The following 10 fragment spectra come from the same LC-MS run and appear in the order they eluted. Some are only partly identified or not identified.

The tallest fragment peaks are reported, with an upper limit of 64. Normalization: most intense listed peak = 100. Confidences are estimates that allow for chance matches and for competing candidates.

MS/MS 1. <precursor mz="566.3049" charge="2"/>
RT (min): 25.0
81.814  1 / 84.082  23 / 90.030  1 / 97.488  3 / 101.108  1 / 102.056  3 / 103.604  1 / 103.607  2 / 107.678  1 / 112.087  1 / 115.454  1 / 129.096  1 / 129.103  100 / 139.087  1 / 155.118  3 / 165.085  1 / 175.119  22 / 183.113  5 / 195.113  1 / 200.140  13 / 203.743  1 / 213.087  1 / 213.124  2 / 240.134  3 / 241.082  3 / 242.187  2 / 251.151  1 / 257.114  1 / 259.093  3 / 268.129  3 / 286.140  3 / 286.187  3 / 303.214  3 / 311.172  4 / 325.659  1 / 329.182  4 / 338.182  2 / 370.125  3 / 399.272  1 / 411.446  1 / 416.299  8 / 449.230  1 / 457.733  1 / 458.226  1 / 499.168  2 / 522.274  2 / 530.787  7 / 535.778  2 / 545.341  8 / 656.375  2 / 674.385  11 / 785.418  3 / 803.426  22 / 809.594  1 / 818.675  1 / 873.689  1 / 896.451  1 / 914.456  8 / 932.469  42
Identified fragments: 175.119 y1 | 674.385 y6 | 803.426 y7 | 932.469 y8 | 200.140 b2 | 329.182 b3 | 458.226 b4 | 656.375 y6-H2O | 785.418 y7-H2O | 914.456 y8-H2O | 457.733 y8-H2O(2+) | 183.113 b2-NH3 | 311.172 b3-H2O | 101.108 a1 | 84.082 immonium K-NH3 | 102.056 immonium E | 112.087 immonium R-NH3
Interpretation: KAEEALSDLR
Match probability: 60%
Other possibilities: AKEEALSDLR (25%)

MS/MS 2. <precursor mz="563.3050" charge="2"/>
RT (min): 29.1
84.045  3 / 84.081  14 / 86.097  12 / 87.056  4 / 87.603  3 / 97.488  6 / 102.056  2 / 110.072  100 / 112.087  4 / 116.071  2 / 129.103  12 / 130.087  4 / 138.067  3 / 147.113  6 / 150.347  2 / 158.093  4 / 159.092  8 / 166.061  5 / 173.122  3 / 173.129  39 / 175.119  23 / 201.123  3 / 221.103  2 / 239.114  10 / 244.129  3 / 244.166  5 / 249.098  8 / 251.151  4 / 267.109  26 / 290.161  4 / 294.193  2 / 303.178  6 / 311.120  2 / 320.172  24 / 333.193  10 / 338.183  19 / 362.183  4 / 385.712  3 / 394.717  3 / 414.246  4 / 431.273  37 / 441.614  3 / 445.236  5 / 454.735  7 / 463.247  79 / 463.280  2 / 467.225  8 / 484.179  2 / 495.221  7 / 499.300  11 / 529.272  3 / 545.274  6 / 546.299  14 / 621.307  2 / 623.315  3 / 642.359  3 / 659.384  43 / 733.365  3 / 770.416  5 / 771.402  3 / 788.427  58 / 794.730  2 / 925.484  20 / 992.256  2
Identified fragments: 175.119 y1 | 303.178 y2 | 431.273 y3 | 546.299 y4 | 659.384 y5 | 788.427 y6 | 394.717 y6(2+) | 925.484 y7 | 463.247 y7(2+) | 201.123 b2 | 338.183 b3 | 467.225 b4 | 158.093 y1-NH3 | 414.246 y3-NH3 | 529.272 y4-NH3 | 642.359 y5-NH3 | 770.416 y6-H2O | 771.402 y6-NH3 | 385.712 y6-H2O(2+) | 454.735 y7-NH3(2+) | 320.172 b3-H2O | 173.129 a2 | 239.114 int HE-CO | 244.129 int DK | 249.098 int HE-H2O | 251.151 int IH | 267.109 int HE | 495.221 int HELD | 84.045 immonium E-H2O | 84.081 immonium K-NH3 | 86.097 immonium L/I | 102.056 immonium E | 110.072 immonium H | 112.087 immonium R-NH3
Interpretation: SIHELDKQR
Match probability: 99%

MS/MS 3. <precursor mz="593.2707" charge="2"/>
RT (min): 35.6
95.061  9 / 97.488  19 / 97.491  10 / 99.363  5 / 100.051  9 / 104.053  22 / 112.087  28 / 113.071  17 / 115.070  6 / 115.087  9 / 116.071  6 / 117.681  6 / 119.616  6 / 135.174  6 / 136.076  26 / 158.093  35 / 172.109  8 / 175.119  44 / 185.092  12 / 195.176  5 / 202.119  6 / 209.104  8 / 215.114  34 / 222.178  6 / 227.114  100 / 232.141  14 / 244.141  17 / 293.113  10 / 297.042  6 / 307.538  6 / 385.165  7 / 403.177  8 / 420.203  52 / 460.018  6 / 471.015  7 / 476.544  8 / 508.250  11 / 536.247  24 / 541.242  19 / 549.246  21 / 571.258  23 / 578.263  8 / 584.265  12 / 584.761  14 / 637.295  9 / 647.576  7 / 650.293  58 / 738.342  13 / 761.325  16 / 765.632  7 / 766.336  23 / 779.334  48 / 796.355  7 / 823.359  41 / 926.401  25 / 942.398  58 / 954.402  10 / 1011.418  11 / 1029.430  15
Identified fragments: 175.119 y1 | 232.141 y2 | 420.203 y4 | 549.246 y5 | 650.293 y6 | 779.334 y7 | 942.398 y8 | 244.141 b2 | 536.247 b4 | 637.295 b5 | 766.336 b6 | 823.359 b7 | 954.402 b8 | 1011.418 b9 | 158.093 y1-NH3 | 215.114 y2-NH3 | 403.177 y4-NH3 | 761.325 y7-H2O | 541.242 y9-NH3(2+) | 227.114 b2-NH3 | 508.250 a4 | 738.342 a6 | 926.401 a8 | 584.265 precursor-H2O(2+) | 584.761 precursor-NH3(2+) | 293.113 int YE | 104.053 immonium M | 112.087 immonium R-NH3 | 136.076 immonium Y
Interpretation: SRYETEGMGR
Match probability: 99%

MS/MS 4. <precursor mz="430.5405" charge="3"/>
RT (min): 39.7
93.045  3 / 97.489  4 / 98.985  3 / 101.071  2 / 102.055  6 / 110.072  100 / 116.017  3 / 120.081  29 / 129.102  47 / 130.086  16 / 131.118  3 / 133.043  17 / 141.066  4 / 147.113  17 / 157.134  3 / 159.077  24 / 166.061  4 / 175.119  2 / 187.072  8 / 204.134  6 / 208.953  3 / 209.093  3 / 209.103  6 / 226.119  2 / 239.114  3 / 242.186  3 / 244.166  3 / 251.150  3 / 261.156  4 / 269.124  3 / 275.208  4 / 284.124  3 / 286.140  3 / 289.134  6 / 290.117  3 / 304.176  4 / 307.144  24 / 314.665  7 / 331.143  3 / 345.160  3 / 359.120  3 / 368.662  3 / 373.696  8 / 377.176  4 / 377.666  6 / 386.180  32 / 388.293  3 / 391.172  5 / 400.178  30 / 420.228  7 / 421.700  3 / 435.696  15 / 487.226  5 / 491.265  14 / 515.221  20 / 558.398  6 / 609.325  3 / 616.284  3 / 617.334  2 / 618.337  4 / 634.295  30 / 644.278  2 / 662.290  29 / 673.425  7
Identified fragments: 147.113 y1 | 307.144 y2 | 420.228 y3 | 491.265 y4 | 314.665 y5(2+) | 515.221 b4 | 662.290 b5 | 400.178 b6(2+) | 435.696 b7(2+) | 129.102 y1-H2O | 130.086 y1-NH3 | 289.134 y2-H2O | 290.117 y2-NH3 | 269.124 b2-NH3 | 644.278 b5-H2O | 391.172 b6-H2O(2+) | 102.055 a1 | 487.226 a4 | 634.295 a5 | 209.103 int HA | 345.160 int ALC(cam) | 386.180 int RDN | 110.072 immonium H | 120.081 immonium F | 133.043 immonium C(cam)
Interpretation: ERDNFHALC(cam)K
Match probability: 99%

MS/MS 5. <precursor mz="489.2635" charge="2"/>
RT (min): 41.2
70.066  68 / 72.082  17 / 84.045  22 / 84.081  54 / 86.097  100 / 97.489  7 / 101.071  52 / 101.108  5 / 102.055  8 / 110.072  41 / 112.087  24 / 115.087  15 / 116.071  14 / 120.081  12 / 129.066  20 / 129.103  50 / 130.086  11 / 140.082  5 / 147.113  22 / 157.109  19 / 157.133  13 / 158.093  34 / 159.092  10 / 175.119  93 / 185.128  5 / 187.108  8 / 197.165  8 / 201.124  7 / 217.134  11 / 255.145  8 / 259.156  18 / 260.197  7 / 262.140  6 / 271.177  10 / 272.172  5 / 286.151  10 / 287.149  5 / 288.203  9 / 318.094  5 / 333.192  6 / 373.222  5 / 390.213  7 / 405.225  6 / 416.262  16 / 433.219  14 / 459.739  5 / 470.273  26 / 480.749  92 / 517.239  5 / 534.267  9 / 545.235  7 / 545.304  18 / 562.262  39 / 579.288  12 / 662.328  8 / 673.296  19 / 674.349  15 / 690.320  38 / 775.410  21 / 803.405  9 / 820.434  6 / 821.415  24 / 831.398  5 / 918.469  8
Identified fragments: 175.119 y1 | 288.203 y2 | 416.262 y3 | 545.304 y4 | 674.349 y5 | 821.415 y6 | 433.219 b3 | 562.262 b4 | 690.320 b5 | 803.405 b6 | 157.109 y1-H2O | 158.093 y1-NH3 | 271.177 y2-NH3 | 287.149 b2-NH3 | 545.235 b4-NH3 | 673.296 b5-NH3 | 405.225 a3 | 534.267 a4 | 662.328 a5 | 775.410 a6 | 480.749 precursor-NH3(2+) | 84.045 immonium E-H2O | 86.097 immonium L/I | 101.071 immonium Q | 102.055 immonium E | 112.087 immonium R-NH3 | 120.081 immonium F
Interpretation: RFEEQIR
Match probability: 99%

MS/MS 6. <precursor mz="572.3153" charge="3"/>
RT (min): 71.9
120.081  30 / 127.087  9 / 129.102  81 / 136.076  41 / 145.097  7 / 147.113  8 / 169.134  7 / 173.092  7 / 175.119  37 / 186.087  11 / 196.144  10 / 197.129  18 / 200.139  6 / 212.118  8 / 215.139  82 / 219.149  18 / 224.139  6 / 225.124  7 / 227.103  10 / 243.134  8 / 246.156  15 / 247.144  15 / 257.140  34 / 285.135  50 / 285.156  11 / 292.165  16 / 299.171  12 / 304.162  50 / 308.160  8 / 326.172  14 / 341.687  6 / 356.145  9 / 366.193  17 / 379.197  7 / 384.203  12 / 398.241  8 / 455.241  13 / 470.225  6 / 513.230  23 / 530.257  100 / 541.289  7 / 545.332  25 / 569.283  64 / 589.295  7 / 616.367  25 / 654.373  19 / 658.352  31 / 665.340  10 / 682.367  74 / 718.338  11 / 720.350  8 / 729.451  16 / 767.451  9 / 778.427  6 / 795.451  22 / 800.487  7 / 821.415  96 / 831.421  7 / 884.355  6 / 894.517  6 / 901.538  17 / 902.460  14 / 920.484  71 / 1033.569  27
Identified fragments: 175.119 y1 | 304.162 y2 | 530.257 y4 | 658.352 y5 | 821.415 y6 | 920.484 y7 | 1033.569 y8 | 285.135 b2 | 384.203 b3 | 455.241 b4 | 569.283 b5 | 682.367 b6 | 341.687 b6(2+) | 795.451 b7 | 894.517 b8 | 513.230 y4-NH3 | 366.193 b3-H2O | 665.340 b6-NH3 | 778.427 b7-NH3 | 257.140 a2 | 541.289 a5 | 654.373 a6 | 767.451 a7 | 186.087 int AN | 219.149 int FV-CO | 227.103 int PE | 247.144 int FV | 285.156 int VAN | 292.165 int YK | 299.171 int ANL | 356.145 int PEE | 398.241 int VANL | 120.081 immonium F | 136.076 immonium Y
Interpretation: HFVANLLVYKPEER
Match probability: 99%

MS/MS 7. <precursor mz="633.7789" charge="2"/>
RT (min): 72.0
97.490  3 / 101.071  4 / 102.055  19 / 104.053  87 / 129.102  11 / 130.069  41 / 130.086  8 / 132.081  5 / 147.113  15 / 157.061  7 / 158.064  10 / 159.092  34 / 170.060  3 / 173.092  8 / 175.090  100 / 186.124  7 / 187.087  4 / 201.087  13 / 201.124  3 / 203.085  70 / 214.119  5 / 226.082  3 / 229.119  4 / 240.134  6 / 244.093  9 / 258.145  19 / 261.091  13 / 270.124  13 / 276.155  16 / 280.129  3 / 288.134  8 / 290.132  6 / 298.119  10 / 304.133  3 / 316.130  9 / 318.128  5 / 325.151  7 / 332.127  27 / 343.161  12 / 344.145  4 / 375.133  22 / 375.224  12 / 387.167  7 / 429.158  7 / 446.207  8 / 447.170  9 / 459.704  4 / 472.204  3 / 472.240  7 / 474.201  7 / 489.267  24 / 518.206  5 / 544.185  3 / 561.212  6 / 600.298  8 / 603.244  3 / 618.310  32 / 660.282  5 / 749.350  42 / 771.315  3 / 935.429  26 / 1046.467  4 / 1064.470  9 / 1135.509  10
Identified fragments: 147.113 y1 | 276.155 y2 | 375.224 y3 | 489.267 y4 | 618.310 y5 | 749.350 y6 | 935.429 y7 | 1064.470 y8 | 1135.509 y9 | 203.085 b2 | 332.127 b3 | 518.206 b4 | 129.102 y1-H2O | 130.086 y1-NH3 | 258.145 y2-H2O | 472.240 y4-NH3 | 600.298 y5-H2O | 459.704 y7-NH3(2+) | 1046.467 y8-H2O | 175.090 a2 | 304.133 a3 | 173.092 int AE-CO | 186.124 int NV-CO | 201.087 int AE | 201.124 int VE-CO | 214.119 int NV | 226.082 int EN-H2O | 229.119 int VE | 244.093 int EN | 261.091 int ME | 288.134 int EW-CO | 290.132 int WM-CO | 298.119 int EW-H2O | 316.130 int EW | 318.128 int WM | 325.151 int ENV-H2O | 343.161 int ENV | 375.133 int MEN | 387.167 int AEW | 429.158 int EWM-H2O | 447.170 int EWM | 472.204 int ENVE | 474.201 int MENV | 561.212 int WMEN | 102.055 immonium E | 104.053 immonium M | 159.092 immonium W
Interpretation: MAEWMENVEK
Match probability: 99%

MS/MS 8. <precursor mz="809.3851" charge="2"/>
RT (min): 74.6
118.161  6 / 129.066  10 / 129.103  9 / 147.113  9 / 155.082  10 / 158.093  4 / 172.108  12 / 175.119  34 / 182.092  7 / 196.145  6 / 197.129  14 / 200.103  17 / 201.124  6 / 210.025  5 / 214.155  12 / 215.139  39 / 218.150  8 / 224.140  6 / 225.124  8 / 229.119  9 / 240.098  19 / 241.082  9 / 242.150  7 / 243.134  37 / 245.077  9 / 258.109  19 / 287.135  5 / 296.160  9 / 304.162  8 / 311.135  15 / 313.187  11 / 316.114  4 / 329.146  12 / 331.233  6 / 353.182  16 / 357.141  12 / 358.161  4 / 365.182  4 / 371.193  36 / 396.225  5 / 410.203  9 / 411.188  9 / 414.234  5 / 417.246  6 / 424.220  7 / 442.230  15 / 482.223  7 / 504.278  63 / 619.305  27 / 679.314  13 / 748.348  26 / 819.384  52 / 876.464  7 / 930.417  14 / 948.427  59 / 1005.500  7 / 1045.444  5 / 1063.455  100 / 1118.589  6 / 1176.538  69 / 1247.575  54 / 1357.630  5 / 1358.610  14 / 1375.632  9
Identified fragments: 175.119 y1 | 304.162 y2 | 417.246 y3 | 504.278 y4 | 619.305 y5 | 748.348 y6 | 819.384 y7 | 948.427 y8 | 1063.455 y9 | 1176.538 y10 | 1247.575 y11 | 1375.632 y12 | 243.134 b2 | 371.193 b3 | 442.230 b4 | 158.093 y1-NH3 | 287.135 y2-NH3 | 930.417 y8-H2O | 1045.444 y9-H2O | 1357.630 y12-H2O | 1358.610 y12-NH3 | 679.314 y12-H2O(2+) | 225.124 b2-H2O | 353.182 b3-H2O | 424.220 b4-H2O | 215.139 a2 | 414.234 a4 | 172.108 int QA-CO | 200.103 int QA | 201.124 int SL | 229.119 int LD | 240.098 int EQ-H2O | 245.077 int DE | 258.109 int EQ | 311.135 int EQA-H2O | 313.187 int QAL | 316.114 int DEA | 329.146 int EQA | 358.161 int LDE
Interpretation: LEQALDEAEDSLER
Match probability: 99%

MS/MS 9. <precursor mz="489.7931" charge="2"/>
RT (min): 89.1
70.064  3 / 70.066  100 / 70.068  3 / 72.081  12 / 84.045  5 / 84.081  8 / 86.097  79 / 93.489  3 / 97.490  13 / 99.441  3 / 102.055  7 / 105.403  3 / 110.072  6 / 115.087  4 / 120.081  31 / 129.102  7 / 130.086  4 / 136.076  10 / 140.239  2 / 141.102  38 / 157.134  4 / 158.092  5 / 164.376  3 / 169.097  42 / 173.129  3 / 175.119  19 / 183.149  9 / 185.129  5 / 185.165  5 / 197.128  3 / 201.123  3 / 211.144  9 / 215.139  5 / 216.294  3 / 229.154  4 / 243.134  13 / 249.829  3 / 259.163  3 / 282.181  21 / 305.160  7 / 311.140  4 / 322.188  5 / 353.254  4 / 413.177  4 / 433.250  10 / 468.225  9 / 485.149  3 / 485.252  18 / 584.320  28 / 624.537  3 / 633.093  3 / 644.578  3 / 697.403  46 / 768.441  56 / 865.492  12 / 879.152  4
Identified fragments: 175.119 y1 | 322.188 y2 | 485.252 y3 | 584.320 y4 | 697.403 y5 | 768.441 y6 | 865.492 y7 | 433.250 y7(2+) | 211.144 b2 | 282.181 b3 | 158.092 y1-NH3 | 305.160 y2-NH3 | 468.225 y3-NH3 | 183.149 a2 | 141.102 int PA-CO | 157.134 int AL-CO | 169.097 int PA | 185.129 int AL | 311.140 int YF | 70.066 immonium P | 72.081 immonium V | 86.097 immonium L/I | 120.081 immonium F | 136.076 immonium Y
Interpretation: LPALVYFR
Match probability: 99%

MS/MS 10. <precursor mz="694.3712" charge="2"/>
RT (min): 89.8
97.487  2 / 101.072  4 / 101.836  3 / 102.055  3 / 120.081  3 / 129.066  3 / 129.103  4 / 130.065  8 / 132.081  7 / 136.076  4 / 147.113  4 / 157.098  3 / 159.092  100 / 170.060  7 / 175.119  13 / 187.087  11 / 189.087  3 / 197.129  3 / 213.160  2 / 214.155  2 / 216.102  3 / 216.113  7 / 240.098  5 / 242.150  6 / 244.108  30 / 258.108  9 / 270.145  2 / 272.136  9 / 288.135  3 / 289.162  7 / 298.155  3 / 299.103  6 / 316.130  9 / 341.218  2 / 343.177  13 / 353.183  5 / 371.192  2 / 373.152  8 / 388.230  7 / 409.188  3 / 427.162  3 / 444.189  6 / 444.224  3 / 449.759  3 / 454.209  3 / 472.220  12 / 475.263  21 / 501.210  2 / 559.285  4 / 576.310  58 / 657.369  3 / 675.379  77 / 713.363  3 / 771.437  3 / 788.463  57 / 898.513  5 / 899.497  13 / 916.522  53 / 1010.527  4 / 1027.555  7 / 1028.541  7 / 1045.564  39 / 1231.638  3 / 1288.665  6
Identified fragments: 175.119 y1 | 289.162 y2 | 388.230 y3 | 475.263 y4 | 576.310 y5 | 675.379 y6 | 788.463 y7 | 916.522 y8 | 1045.564 y9 | 1231.638 y10 | 1288.665 y11 | 157.098 b2 | 343.177 b3 | 472.220 b4 | 713.363 b6 | 272.136 y2-NH3 | 559.285 y5-NH3 | 657.369 y6-H2O | 771.437 y7-NH3 | 898.513 y8-H2O | 899.497 y8-NH3 | 449.759 y8-H2O(2+) | 1027.555 y9-H2O | 1028.541 y9-NH3 | 454.209 b4-H2O | 129.103 a2 | 444.224 a4 | 189.087 int TS | 213.160 int LV | 214.155 int QL-CO | 216.113 int GW-CO | 240.098 int EQ-H2O | 242.150 int QL | 244.108 int GW | 258.108 int EQ | 288.135 int WE-CO | 316.130 int WE | 341.218 int QLV | 353.183 int EQL-H2O | 371.192 int EQL | 373.152 int GWE | 444.189 int WEQ | 501.210 int GWEQ | 101.072 immonium Q | 102.055 immonium E | 159.092 immonium W
Interpretation: VGWEQLVTSVNR
Match probability: 99%

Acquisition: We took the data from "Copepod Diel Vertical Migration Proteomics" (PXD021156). Recorded for this sample: organism: Pleuromamma xiphias; material: whole body (single copepod); setting: open ocean, subtropical Atlantic, plankton tow. Protease: trypsin. Acquisition: HCD on Q Exactive.